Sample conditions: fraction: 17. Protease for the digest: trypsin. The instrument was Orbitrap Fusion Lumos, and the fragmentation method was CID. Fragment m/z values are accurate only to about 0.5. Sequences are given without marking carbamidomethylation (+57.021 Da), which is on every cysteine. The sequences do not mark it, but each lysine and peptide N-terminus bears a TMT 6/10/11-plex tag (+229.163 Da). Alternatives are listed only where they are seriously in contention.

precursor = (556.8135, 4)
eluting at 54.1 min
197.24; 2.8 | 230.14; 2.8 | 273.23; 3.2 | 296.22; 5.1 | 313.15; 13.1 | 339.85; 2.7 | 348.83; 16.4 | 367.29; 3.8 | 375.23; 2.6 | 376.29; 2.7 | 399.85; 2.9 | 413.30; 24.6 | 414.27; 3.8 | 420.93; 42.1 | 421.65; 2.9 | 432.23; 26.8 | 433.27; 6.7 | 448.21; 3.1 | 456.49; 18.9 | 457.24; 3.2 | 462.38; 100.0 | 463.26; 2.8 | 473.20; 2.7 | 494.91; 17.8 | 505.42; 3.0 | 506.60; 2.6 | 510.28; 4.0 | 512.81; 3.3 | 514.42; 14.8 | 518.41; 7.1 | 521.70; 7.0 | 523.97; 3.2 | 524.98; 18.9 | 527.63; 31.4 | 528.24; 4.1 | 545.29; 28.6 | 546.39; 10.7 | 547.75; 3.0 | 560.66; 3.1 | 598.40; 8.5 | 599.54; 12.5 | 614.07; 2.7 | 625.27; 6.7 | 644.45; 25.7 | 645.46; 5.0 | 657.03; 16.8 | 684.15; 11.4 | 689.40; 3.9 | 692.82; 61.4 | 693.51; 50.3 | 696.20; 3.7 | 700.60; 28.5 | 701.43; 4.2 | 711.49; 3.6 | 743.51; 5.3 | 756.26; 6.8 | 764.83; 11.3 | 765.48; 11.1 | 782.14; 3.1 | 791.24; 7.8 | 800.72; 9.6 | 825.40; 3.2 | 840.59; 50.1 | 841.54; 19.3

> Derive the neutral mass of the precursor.
2223.225 Da, obtained as 4 × (m/z − 1.00728).

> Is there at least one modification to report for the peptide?
No, there is none to report.

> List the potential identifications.
HEEAESDKPVVIGSIR (high)

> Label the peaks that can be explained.
y3 = 375.23; y4 = 432.23; y5 = 545.29; y6 = 644.45; y7 = 743.51; y8(2+) = 420.93; y9(2+) = 599.54; y10(2+) = 657.03; y11(2+) = 700.60; y12(2+) = 764.83; y13(2+) = 800.72; b1 = 367.29; b3 = 625.27; b3(2+) = 313.15; b4(2+) = 348.83; b5 = 825.40; b5(2+) = 413.30; b7(2+) = 514.42; b8(2+) = 692.82; b8(3+) = 462.38; b9(3+) = 494.91; b10(3+) = 527.63; b12(3+) = 598.40; b8-H2O(2+) or b15(3+) = 684.15; y8 or b11(2+) = 840.59; y4 M+1 = 433.27; y5 M+1 = 546.39; y6 M+1 = 645.46